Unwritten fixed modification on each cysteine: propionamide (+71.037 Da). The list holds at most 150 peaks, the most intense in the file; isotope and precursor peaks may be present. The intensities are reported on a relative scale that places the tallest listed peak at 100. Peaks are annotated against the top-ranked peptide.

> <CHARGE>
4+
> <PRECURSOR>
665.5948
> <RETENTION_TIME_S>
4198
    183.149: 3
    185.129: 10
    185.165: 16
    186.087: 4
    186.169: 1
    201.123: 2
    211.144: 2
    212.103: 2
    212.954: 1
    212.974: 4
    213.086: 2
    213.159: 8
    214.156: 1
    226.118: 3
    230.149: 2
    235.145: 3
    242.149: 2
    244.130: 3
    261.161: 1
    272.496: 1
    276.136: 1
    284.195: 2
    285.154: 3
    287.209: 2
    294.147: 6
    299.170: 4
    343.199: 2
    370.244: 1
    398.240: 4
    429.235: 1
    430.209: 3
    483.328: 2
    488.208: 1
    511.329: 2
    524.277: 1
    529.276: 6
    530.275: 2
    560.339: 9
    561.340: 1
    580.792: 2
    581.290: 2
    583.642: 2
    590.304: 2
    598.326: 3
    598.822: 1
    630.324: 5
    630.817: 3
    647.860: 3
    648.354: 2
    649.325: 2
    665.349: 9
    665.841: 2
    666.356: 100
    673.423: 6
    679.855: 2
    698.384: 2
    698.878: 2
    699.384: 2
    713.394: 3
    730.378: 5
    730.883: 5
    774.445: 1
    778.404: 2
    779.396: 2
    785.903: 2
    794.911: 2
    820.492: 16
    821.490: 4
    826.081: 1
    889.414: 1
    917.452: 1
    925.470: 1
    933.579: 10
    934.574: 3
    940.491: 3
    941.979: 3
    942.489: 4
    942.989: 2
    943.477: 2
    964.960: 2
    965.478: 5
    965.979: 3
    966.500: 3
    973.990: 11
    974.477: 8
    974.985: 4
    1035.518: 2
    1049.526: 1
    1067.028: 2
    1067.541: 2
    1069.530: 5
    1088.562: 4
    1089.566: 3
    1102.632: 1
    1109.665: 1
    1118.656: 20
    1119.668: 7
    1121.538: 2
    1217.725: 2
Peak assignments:
- y_16²⁺, 973.990
- b_2, 185.129
- y_2, 294.147
- y_12²⁺ M+1, 730.883
- y_16-NH3²⁺, 965.478
- y_10²⁺, 630.324
- y_12²⁺, 730.378
- y_16-CH4SO²⁺, 941.979
- y_11-CH4SO²⁺, 647.860
- y_16-NH3²⁺ M+1, 965.979
- y_10-CH4SO²⁺, 598.326
- b_6, 713.394
- y_12-CH4SO²⁺, 698.384
- y_17²⁺, 1067.028
- y_11²⁺, 679.855
- y_13-NH3²⁺, 785.903
- y_16-H2O²⁺, 964.960
- y_9²⁺, 580.792
- y_2-CH4SO, 230.149
- y_9²⁺ M+1, 581.290
- b_3, 284.195
- b_8, 925.470
- y_2-H2O, 276.136
- y_10-CH4SO²⁺ M+1, 598.822
Candidate: ALVDKWPDFQTVVIRPQEQDM(+15.99)K (fairly high, 90%)
PTMs: oxidation on M21; Chemical formula: C119H187N31O36S; Monoisotopic mass: 2658.3476 Da; Error: +0.9 ppm; Neutral mass: 2658.350 Da; Residues the ladder does not order: A1-L2, D4-K5, P7-D8, F9-Q10, I14-D20, M21-K22
Likely also present: LVGQIFLGGSIVK [z=2] - b_2 213.159, b_4 398.240, y_6 560.339, y_7 673.423, y_8 820.492, y_9 933.579, y_11 1118.656, y_12 1217.725

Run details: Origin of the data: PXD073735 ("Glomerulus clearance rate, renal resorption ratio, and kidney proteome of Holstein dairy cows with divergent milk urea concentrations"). The biological material was derived from Bos taurus. The protease used was trypsin. Spectrometer: Q Exactive HF.